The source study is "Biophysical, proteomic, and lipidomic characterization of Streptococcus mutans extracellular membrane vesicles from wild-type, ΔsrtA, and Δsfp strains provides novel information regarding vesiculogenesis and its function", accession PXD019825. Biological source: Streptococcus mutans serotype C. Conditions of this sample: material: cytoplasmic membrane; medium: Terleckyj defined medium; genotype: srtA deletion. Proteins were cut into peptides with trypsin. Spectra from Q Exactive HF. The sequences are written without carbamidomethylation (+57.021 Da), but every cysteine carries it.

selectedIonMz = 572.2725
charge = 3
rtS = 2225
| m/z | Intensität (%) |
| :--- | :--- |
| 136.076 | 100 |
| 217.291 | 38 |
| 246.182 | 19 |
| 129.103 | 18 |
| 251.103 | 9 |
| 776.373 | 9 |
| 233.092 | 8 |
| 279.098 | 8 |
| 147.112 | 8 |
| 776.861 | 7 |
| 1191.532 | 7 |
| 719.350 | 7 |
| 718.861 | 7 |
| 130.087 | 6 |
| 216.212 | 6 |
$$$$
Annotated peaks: immonium Y at 136.076; y2+ at 246.182; y1-H2O+ at 129.103; a2+ at 251.103; y14++ at 776.373; b2+ at 279.098; y1+ at 147.112; y13++ at 718.861; y1-NH3+ at 130.087
Interpretation: YDSTQGRFDGNVEVK
Chance of being right: 0.90
Modified residues: none
Formula: C73H111N21O27
Precursor mass error: -0.1 ppm
Share of listed intensity explained: 72%